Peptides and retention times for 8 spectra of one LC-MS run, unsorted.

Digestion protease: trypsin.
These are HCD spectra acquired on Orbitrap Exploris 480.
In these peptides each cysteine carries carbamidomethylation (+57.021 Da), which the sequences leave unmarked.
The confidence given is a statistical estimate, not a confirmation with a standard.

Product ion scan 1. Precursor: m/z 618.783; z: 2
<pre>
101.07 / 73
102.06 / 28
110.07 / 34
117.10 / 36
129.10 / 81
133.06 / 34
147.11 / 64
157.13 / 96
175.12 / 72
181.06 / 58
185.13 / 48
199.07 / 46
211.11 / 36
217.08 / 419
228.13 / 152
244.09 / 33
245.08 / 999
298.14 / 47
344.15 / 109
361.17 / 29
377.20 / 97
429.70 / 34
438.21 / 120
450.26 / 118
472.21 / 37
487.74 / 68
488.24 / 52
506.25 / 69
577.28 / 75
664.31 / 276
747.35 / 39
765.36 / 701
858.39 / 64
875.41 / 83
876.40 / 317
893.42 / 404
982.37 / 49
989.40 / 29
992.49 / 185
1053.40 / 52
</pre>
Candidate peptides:
* DEVQTSAETEK - 0.99
Ions assigned: immonium Q (101.07) | immonium E (102.06) | y1-H2O+ (129.10) | y1+ (147.11) | a2+ (217.08) | internal-VQ (228.13) | b2+ (245.08) | b3+ (344.15) | y3+ (377.20) | y8-H2O++ (438.21) | b4+ (472.21) | y9-H2O++ (487.74) | y4-H2O+ (488.24) | y4+ (506.25) | y5+ (577.28) | y6+ (664.31) | y7-H2O+ (747.35) | y7+ (765.36) | y8-H2O+ (875.41) | y8-NH3+ (876.40) | y8+ (893.42) | y9+ (992.49)
RT: 10.0 min

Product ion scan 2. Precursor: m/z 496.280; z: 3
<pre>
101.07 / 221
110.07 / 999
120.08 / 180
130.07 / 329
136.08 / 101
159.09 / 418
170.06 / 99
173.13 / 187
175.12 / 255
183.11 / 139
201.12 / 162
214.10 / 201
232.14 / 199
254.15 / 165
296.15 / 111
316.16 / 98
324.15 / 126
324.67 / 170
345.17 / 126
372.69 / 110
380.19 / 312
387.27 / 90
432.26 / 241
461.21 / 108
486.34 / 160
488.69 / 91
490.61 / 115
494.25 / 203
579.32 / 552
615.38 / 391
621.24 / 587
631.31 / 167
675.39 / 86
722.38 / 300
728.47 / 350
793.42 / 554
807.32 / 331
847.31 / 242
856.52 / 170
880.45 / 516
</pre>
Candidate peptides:
* HWVAHQIEVIVR - 0.99
Ions assigned: immonium Q (101.07) | immonium H (110.07) | immonium W (159.09) | y1+ (175.12) | a2+ (296.15) | b5++ (316.16) | b2+ (324.15) | b6++ (380.19) | y3+ (387.27) | y4+ (486.34) | parent-NH3+++ (490.61) | b4+ (494.25) | y5+ (615.38) | b5+ (631.31) | y11++ (675.39) | y6+ (728.47) | y7+ (856.52)
RT: 37.5 min

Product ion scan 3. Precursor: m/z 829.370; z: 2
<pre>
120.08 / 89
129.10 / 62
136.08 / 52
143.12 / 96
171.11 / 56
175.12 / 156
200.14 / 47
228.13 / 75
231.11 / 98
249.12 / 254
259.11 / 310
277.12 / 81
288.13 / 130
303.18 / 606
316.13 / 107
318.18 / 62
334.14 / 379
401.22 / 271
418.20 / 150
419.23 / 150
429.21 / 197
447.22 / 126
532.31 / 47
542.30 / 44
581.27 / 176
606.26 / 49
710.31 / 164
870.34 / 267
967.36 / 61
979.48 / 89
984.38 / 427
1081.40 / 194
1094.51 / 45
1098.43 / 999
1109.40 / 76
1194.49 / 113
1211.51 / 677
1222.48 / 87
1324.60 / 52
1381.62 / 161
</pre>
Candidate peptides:
* EFGLLNNCEYDQR - 0.99
Ions assigned: immonium F (120.08) | immonium Y (136.08) | internal-GL-CO (143.12) | internal-GL (171.11) | y1+ (175.12) | internal-LN-CO (200.14) | internal-LN (228.13) | a2+ (249.12) | b2-H2O+ (259.11) | b2+ (277.12) | y2+ (303.18) | b3-H2O+ (316.13) | internal-FGL (318.18) | b3+ (334.14) | y3+ (418.20) | a4+ (419.23) | b4-H2O+ (429.21) | b4+ (447.22) | b5-H2O+ (542.30) | y4+ (581.27) | y9++ (606.26) | y5+ (710.31) | y6+ (870.34) | y7-NH3+ (967.36) | y7+ (984.38) | y8-NH3+ (1081.40) | y8+ (1098.43) | y9-NH3+ (1194.49) | y9+ (1211.51) | y10+ (1324.60) | y11+ (1381.62)
RT: 40.3 min

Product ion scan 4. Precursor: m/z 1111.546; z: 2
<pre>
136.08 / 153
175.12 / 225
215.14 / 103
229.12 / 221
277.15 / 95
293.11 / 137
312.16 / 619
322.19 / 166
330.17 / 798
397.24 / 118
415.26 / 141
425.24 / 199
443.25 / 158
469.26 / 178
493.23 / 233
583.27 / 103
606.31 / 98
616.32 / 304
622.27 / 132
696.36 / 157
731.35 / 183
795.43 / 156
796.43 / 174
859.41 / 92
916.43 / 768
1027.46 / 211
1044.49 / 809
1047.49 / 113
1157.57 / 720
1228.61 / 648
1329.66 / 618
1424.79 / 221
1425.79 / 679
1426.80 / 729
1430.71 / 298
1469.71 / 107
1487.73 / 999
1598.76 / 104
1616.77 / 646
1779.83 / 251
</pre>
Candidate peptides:
* IDTLYEGTTAIQGQDFFFR - 0.99
Ions assigned: immonium Y (136.08) | y1+ (175.12) | internal-TL (215.14) | b2+ (229.12) | internal-LY (277.15) | internal-YE (293.11) | b3-H2O+ (312.16) | y2+ (322.19) | b3+ (330.17) | a4+ (415.26) | b4-H2O+ (425.24) | b4+ (443.25) | y3+ (469.26) | internal-DTLY (493.23) | b5+ (606.31) | y4+ (616.32) | y5+ (731.35) | y6+ (859.41) | y7+ (916.43) | y8-NH3+ (1027.46) | y8+ (1044.49) | b10-H2O+ (1047.49) | y9+ (1157.57) | y10+ (1228.61) | y11+ (1329.66) | y12+ (1430.71) | y13-H2O+ (1469.71) | y13+ (1487.73) | y14-H2O+ (1598.76) | y14+ (1616.77) | y15+ (1779.83)
RT: 49.3 min

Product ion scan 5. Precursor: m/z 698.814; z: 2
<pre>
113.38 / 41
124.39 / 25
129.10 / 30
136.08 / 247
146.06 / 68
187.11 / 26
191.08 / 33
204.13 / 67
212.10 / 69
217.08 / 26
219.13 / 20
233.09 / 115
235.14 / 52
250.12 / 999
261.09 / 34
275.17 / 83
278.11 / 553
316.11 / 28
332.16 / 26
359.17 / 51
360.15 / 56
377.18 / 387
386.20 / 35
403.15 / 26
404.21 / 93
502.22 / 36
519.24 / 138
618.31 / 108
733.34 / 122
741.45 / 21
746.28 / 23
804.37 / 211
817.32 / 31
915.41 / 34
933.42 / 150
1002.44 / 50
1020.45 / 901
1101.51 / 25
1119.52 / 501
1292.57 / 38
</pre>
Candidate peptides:
* NYVSEADVDEAGK - 0.99
Ions assigned: y1-H2O+ (129.10) | immonium Y (136.08) | y2-NH3+ (187.11) | y2+ (204.13) | internal-SE (217.08) | a2+ (250.12) | b2-NH3+ (261.09) | y3+ (275.17) | b2+ (278.11) | internal-EAD (316.11) | b3-H2O+ (359.17) | b3-NH3+ (360.15) | b3+ (377.18) | y4-H2O+ (386.20) | internal-SEAD (403.15) | y4+ (404.21) | y5-NH3+ (502.22) | y5+ (519.24) | y6+ (618.31) | y7+ (733.34) | y8+ (804.37) | y9-H2O+ (915.41) | y9+ (933.42) | y10-H2O+ (1002.44) | y10+ (1020.45) | y11-H2O+ (1101.51) | y11+ (1119.52)
RT: 24.2 min

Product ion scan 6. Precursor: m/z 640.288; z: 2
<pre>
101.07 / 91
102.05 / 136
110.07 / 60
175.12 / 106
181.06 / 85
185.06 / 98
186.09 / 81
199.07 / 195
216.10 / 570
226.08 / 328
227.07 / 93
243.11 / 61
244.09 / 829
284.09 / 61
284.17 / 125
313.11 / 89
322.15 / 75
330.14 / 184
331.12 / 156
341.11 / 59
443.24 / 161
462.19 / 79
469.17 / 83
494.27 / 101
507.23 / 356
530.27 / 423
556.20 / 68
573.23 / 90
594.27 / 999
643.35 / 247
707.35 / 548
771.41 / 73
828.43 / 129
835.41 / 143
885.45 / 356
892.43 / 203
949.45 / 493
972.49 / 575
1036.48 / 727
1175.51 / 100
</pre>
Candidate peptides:
* NESGGQISGQM[Oxidation]R - 0.99
Ions assigned: immonium Q (101.07) | immonium E (102.05) | y1+ (175.12) | internal-GQ (186.09) | a2+ (216.10) | b2-H2O+ (226.08) | b2-NH3+ (227.07) | internal-GGQ (243.11) | b2+ (244.09) | b3-H2O+ (313.11) | y2+ (322.15) | internal-SGGQ (330.14) | b3+ (331.12) | y4-CH4SO+ (443.24) | y4+ (507.23) | y5-CH4SO+ (530.27) | b6-NH3+ (556.20) | b6+ (573.23) | y5+ (594.27) | y6-CH4SO+ (643.35) | y6+ (707.35) | y7-CH4SO+ (771.41) | y8-CH4SO+ (828.43) | y7+ (835.41) | y9-CH4SO+ (885.45) | y8+ (892.43) | y9+ (949.45) | y10-CH4SO+ (972.49) | y10+ (1036.48)
RT: 8.1 min

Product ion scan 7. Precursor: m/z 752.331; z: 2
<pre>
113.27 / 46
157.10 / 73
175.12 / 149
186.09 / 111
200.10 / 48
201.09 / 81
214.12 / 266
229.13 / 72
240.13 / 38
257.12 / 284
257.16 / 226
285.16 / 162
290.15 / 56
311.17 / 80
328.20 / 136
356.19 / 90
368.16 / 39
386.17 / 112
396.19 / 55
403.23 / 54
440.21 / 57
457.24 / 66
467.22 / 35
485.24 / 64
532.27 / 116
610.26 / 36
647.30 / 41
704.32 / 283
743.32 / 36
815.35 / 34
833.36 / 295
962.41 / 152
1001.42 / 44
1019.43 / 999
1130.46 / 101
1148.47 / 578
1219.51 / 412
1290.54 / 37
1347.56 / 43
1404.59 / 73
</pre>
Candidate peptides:
* VGGAAEGEEGDELDR - 0.99
Ions assigned: b2+ (157.10) | y1+ (175.12) | internal-GGA (186.09) | internal-GAA (200.10) | internal-AE (201.09) | b3+ (214.12) | internal-GGAA (257.12) | a4+ (257.16) | b4+ (285.16) | y2+ (290.15) | a5+ (328.20) | b5+ (356.19) | y3+ (403.23) | a6+ (457.24) | b6-H2O+ (467.22) | b6+ (485.24) | y4+ (532.27) | y11++ (610.26) | y5+ (647.30) | y6+ (704.32) | parent-H2O++ (743.32) | y7-H2O+ (815.35) | y7+ (833.36) | y8+ (962.41) | y9-H2O+ (1001.42) | y9+ (1019.43) | y10-H2O+ (1130.46) | y10+ (1148.47) | y11+ (1219.51) | y12+ (1290.54) | y13+ (1347.56) | y14+ (1404.59)
RT: 19.3 min

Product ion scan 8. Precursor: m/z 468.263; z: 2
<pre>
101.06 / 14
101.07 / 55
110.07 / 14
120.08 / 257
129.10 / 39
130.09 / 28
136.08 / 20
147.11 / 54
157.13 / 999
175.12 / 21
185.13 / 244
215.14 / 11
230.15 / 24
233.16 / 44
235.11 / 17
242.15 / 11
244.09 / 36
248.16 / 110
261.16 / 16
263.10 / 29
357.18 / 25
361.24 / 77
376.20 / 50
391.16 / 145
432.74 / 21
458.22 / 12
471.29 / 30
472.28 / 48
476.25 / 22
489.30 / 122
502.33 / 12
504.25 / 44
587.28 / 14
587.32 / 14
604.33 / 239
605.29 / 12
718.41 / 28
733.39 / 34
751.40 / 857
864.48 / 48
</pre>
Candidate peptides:
* ALFDQLTK - 0.99
Ions assigned: immonium Q (101.07) | immonium F (120.08) | y1-H2O+ (129.10) | y1-NH3+ (130.09) | y1+ (147.11) | a2+ (157.13) | b2+ (185.13) | internal-LT (215.14) | y2-H2O+ (230.15) | internal-LF-CO (233.16) | internal-FD-CO (235.11) | internal-QL (242.15) | internal-DQ (244.09) | y2+ (248.16) | internal-LF (261.16) | internal-FD (263.10) | internal-DQL (357.18) | y3+ (361.24) | y6++ (376.20) | internal-FDQ (391.16) | y7++ (432.74) | internal-DQLT (458.22) | y4-H2O+ (471.29) | y4-NH3+ (472.28) | y4+ (489.30) | internal-LFDQ (504.25) | y5+ (604.33) | y6-H2O+ (733.39) | y6+ (751.40) | y7+ (864.48)
RT: 38.1 min